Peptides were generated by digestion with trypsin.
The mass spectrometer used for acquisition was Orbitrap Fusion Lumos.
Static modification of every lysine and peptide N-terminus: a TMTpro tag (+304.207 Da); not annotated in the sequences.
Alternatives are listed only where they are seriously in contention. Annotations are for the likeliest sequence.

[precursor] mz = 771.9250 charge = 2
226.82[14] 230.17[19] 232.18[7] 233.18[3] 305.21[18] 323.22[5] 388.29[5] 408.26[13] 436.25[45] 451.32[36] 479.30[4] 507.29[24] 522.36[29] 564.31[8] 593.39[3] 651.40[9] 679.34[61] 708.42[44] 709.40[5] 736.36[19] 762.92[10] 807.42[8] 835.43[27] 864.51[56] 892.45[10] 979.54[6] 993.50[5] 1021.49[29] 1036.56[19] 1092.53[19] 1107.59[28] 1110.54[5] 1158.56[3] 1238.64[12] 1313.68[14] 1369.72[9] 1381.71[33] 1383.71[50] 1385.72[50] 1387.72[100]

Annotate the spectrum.
451.32 y1 +K | 522.36 y2 +A | 651.40 y3 +E | 708.42 y4 +G | 864.51 y6 +GV | 979.54 y7 +D | 1036.56 y8 +G | 1107.59 y9 +A | 436.25 b1 +M | 507.29 b2 +A | 564.31 b3 +G | 679.34 b4 +D | 736.36 b5 +G | 835.43 b6 +V | 892.45 b7 +G | 1021.49 b8 +E | 1092.53 b9 +A | 408.26 a1 | 479.30 a2 | 993.50 a8 | 762.92 precursor-H2O^2 | 305.21 tag ion

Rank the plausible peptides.
- MAGDGVGEAK | secure

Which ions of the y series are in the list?
y1, y2, y3, y4, y6, y7, y8 and y9.

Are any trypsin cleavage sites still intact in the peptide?
Count: 0.